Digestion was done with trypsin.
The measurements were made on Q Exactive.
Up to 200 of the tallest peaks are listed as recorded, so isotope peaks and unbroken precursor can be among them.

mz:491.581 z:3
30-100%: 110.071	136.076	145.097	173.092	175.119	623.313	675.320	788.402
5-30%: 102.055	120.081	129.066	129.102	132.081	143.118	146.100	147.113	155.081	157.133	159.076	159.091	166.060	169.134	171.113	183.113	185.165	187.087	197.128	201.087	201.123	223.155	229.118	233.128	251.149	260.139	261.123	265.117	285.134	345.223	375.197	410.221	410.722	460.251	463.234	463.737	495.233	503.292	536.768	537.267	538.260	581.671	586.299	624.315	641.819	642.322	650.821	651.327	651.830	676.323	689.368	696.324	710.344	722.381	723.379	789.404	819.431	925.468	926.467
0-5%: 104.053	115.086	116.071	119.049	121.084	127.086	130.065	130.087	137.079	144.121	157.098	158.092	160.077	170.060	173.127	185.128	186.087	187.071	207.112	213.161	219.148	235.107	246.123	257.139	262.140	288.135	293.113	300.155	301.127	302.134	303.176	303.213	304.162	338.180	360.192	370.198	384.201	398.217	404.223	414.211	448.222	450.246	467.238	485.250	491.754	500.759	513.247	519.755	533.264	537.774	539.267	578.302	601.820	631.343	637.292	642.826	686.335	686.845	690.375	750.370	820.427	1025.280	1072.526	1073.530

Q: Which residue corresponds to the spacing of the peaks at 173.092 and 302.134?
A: The gap comes to 129.042. The residue that fits is glutamate (E), residue mass 129.043.

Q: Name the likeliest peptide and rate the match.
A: TAEVFHLHYAER
Conf.: very strong

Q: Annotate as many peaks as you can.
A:
102.055  immonium E
110.071  immonium H
120.081  immonium F
121.084  immonium F M+1
136.076  immonium Y
137.079  immonium Y M+1
145.097  a2+
146.100  a2+ M+1
155.081  b2-H2O+
158.092  y1-NH3+
173.092  b2+
175.119  y1+
201.087  int. AE
201.123  int. EV-CO
207.112  int. YA-CO
223.155  int. HL-CO
229.118  int. EV
235.107  int. YA
251.149  int. HL
257.139  int. FH-CO
261.123  y4-NH3++
285.134  int. FH
300.155  int. AEV
301.127  int. HY
302.134  b3+
304.162  y2+
375.197  y3+
384.201  int. VFH
398.217  int. FHL
414.211  int. LHY
463.234  y7++
463.737  y7++ M+1
485.250  int. LHYA
513.247  int. EVFH
536.768  y8++
537.267  y8++ M+1
538.260  y4+
539.267  y4+ M+1
586.299  y9++
641.819  y10-H2O++
642.322  y10-H2O++ M+1
642.826  y10-H2O++ M+2
650.821  y10++
651.327  y10++ M+1
651.830  y10++ M+2
675.320  y5+
676.323  y5+ M+1
686.335  y11++
788.402  y6+
789.404  y6+ M+1
925.468  y7+
926.467  y7+ M+1
1072.526  y8+
1073.530  y8+ M+1

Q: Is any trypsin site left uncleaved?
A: Zero missed sites.

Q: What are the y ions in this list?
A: y1, y2, y3, y4, y5, y6, y7, y8, y9, y10 and y11.

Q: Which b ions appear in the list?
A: b2 and b3.

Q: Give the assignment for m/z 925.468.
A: m/z 925.468 is y7+: the last 7 residues (HLHYAER), charge 1+.